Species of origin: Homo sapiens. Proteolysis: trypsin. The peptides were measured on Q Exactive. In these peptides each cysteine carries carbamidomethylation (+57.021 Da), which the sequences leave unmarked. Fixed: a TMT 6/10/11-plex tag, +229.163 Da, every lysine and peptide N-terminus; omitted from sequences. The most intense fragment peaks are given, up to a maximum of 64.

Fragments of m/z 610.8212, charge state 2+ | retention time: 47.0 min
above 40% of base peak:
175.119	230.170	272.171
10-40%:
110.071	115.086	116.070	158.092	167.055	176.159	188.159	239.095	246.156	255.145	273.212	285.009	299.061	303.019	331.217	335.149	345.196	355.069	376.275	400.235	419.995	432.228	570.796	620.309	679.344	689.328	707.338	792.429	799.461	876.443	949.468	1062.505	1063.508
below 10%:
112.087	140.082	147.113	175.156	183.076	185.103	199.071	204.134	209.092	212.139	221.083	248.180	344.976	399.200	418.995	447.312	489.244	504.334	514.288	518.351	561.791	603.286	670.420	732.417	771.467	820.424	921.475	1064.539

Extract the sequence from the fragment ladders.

Since the precursor at m/z 610.8212 has charge 2+, its neutral mass is 1219.628 Da.

Starting from water plus a proton (19.018), the y series reads from the C-terminus:
y1 175.119: +156.101 = R
y2 272.171: +97.052 = P
y? 876.443: +604.272 = residues not identified by this step
From: last y ion; to: whole peptide (MH+); difference: 344.19 = a gap consistent with D, after taking off the terminal +229.16

Beginning at a proton (1.007), read the b ions from the N-terminus:
b1 345.196: +344.189 = a gap consistent with D, after taking off the terminal +229.16
b2 432.228: +87.032 = S
b4 620.309: +188.081 = a gap (could be G + M, or S + T, in either order)
b5 707.338: +87.029 = S
b6 820.424: +113.086 = L/I
b7 949.468: +129.044 = E
What is left from the last b ion to MH+ less water: 253.16 = a gap (could be P + R, in either order)

Reading, N- to C-terminus: <344.189>S<188.081>SLEPR (unresolved stretches are given as masses). Any L could be I.

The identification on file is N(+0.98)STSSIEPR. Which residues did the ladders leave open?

Gap 344.189 -> (+229.16)-N(+0.98) (344.190)
Gap 188.081 -> TS (188.080)
Its calculated mass is 1219.625 Da, and the precursor gives 1219.628.

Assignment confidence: 99%
Identified fragments: y2 = 272.17, intact tag = 230.17, y1 = 175.12, b5 = 707.34, y2-NH3 = 255.15, y1-NH3 = 158.09, b1 = 345.20, b5-H2O = 689.33, a5 = 679.34, b4 = 620.31, b2 = 432.23, y8 = 876.44, b7 = 949.47, a6 = 792.43, immonium R-NH3 = 112.09, b6 = 820.42, a7 = 921.48, b4-NH3 = 603.29